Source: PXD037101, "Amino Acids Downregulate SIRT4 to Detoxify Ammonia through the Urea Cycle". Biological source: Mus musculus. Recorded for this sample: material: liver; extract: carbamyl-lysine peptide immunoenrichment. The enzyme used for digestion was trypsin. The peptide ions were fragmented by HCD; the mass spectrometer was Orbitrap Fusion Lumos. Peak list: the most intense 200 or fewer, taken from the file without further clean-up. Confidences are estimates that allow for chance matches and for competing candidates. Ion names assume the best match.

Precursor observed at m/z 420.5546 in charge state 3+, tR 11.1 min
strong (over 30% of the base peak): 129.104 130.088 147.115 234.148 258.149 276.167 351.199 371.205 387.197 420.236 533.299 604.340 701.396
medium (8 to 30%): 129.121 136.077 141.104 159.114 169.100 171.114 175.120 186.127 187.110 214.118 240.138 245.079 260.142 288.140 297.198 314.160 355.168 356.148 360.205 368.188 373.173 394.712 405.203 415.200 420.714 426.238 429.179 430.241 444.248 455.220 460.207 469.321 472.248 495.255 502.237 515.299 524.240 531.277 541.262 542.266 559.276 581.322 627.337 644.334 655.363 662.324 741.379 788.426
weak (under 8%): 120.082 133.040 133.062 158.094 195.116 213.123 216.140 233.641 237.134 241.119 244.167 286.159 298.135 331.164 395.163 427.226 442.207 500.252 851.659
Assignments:
mz,ion
147.115,y1 +K
405.203,y3 +EE
533.299,y4 +K
604.340,y5 +A
701.396,y6 +P
351.199,y6^2
788.426,y7 +S
394.712,y7^2
444.248,y8^2 +V
258.149,b2 +KE
373.173,b3 +D
472.248,b4 +V
559.276,b5 +S
129.104,y1-18
130.088,y1-17
387.197,y3-18
240.138,b2-18
241.119,b2-17
355.168,b3-18
356.148,b3-17
455.220,b4-17
541.262,b5-18
297.198,PAK internal
426.238,PAKE internal
Proposed sequence: KEDVSPAKEEK (99%)
PTMs: none
Chemical formula: C53H90N14O21
Error: +1.2 ppm
Protein match: Protein OS-9 (Os9, Q8K2C7)
Location: 296-306
Species: Mus musculus
Measured neutral mass: 1258.642 Da
Order not shown by the fragments: K1-E2